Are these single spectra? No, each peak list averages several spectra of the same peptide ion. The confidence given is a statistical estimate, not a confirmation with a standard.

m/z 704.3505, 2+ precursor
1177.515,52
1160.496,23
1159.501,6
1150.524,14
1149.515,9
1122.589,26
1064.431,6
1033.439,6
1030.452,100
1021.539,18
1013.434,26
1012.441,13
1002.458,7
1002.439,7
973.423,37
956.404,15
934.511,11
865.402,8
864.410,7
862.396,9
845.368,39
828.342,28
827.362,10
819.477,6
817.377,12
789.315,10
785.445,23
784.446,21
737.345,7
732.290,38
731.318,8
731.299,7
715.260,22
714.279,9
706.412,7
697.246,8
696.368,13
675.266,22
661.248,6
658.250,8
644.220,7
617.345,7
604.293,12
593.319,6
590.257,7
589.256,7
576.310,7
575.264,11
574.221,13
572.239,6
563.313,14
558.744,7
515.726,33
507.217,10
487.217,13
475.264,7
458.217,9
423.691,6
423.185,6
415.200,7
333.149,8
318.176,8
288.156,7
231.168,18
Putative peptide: LADNC[Carbamidomethyl]TGLQGFLV [99%]
PTMs: carbamidomethylation on C5 | Molecular formula: C61H98N16O20S | Order not shown by the fragments: L1-C5, L12-V13
Peaks accounted for: 1030.45 is b10; 1177.52 is b11; 845.37 is b8; 732.29 is b7; 973.42 is b9; 828.34 is b8-NH3; 1013.43 is b10-NH3; 1160.50 is b11-NH3; 675.27 is b6; 715.26 is b7-NH3; 231.17 is y2; 956.40 is b9-NH3; 563.31 is y5; 1012.44 is b10-H2O; 574.22 is b5; 817.38 is a8; 827.36 is b8-H2O; 1149.52 is a11; 714.28 is b7-H2O; 318.18 is int. GFL; 658.25 is b6-NH3; 333.15 is int. QGF; 1002.46 is a10; 1159.50 is b11-H2O

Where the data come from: The origin of the sample is Zea mays. The spectra were recorded with CID fragmentation.